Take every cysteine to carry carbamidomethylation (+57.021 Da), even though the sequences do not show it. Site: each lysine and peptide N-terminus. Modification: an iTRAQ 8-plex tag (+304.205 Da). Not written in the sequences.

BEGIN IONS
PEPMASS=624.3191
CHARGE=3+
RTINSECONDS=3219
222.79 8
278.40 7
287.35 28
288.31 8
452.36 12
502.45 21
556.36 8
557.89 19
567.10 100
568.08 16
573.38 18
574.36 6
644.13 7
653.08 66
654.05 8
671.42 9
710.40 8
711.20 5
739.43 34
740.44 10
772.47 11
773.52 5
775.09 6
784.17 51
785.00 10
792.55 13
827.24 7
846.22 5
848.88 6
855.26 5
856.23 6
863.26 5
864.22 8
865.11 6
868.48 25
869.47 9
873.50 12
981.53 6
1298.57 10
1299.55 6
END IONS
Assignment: FDGDELTTDERIR (confidence 99%)
Chemical formula: C72[13C]7H127N22[15N]O29; Monoisotopic mass: 1869.9375 Da; Bonds covered: 9 of 12; Residues the ladder does not order: G3-D4, T7-D9
Fragment matches:
  567.10 y9++
  653.08 y11++
  739.43 b4
  287.35 y4++
  868.48 b5
  502.45 y8++
  557.89 y9-H2O++
  573.38 y4
  792.55 b11++
  873.50 y7-NH3
  452.36 b1
  772.47 y6-NH3
  1298.57 b9
  740.44 b4 13C
  869.47 b5 13C
  671.42 y5-NH3
  222.79 y3++
  556.36 y4-NH3
  710.40 y12++
  1299.55 b9 13C
  848.88 b12++
  981.53 b6
  574.36 y4 13C
  773.52 y6-NH3 13C

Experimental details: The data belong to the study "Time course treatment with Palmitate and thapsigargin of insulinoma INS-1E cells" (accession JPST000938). The sample originates from Rattus rattus. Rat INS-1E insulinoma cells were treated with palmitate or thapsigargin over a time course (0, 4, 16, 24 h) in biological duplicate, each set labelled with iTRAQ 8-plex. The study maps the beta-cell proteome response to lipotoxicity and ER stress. The sample: material: INS-1E insulinoma cells; strain: INS-1E. The peptides come from proteins digested with trypsin. Measured on LTQ Orbitrap Velos (CID). Fragment tolerance: 0.5 m/z.